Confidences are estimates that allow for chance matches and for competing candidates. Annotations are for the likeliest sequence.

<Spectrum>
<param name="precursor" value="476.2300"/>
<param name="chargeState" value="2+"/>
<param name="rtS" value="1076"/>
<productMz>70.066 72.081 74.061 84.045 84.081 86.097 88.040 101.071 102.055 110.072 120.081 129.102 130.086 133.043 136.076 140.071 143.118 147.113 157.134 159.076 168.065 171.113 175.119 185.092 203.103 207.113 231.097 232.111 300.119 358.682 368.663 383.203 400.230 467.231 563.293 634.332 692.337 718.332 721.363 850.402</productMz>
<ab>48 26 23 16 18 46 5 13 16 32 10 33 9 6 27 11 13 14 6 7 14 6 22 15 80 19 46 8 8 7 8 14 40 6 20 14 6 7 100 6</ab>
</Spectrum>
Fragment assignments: [(175.119, "y1"), (400.230, "y3"), (563.293, "y4"), (634.332, "y5"), (721.363, "y6"), (850.402, "y7"), (231.097, "b2"), (383.203, "y3-NH3"), (300.119, "b3-H2O"), (74.061, "a1"), (203.103, "a2"), (159.076, "int SA"), (70.066, "imm(P)"), (84.045, "imm(E-H2O)"), (101.071, "imm(Q)"), (102.055, "imm(E)"), (136.076, "imm(Y)")]
Shortlist:
#1 TESAYPQR (prob. 99%)
Chemical formula: C40H62N12O15
Calculated mass: 950.4458 Da
Precursor error: -0.3 ppm
Share of listed intensity explained: 61%
Backbone bonds with an ion: 6 of 7
Neutral mass: 950.445 Da

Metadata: The sample material stems from Homo sapiens. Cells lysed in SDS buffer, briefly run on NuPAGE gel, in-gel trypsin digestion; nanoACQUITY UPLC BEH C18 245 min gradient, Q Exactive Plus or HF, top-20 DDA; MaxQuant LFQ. Sample conditions: material: cultured cells; medium: RPMI 1640 with 10% fetal calf serum. The proteins had been digested by trypsin. Method used for fragmentation: HCD.